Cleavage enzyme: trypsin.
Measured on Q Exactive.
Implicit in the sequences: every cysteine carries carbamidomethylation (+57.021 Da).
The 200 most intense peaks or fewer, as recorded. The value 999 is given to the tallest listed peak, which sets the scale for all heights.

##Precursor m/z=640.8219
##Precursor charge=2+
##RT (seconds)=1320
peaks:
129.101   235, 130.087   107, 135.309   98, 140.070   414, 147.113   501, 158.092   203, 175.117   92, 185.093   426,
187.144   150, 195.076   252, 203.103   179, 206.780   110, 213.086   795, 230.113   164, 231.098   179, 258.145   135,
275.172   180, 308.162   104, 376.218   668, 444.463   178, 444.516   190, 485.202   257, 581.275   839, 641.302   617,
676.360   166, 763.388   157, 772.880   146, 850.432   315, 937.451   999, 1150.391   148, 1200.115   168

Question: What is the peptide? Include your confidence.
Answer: ETLSSSNSVTQK
Probability correct: 99%

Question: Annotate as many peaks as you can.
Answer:
y9	937.45
b2-H2O	213.09
y3	376.22
y1	147.11
y8	850.43
y1-H2O	129.10
y2	275.17
a2	203.10
b2	231.10
y6	676.36
int TQ	230.11
y7	763.39
y2-NH3	258.15
y1-NH3	130.09

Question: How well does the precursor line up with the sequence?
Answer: m/z calculated: 640.8201. Resulting error: +2.9 ppm.

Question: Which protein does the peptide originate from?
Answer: Methyl-accepting chemotaxis protein (TPE_1382, S5ZMQ5, Treponema pedis), residues 201 to 212.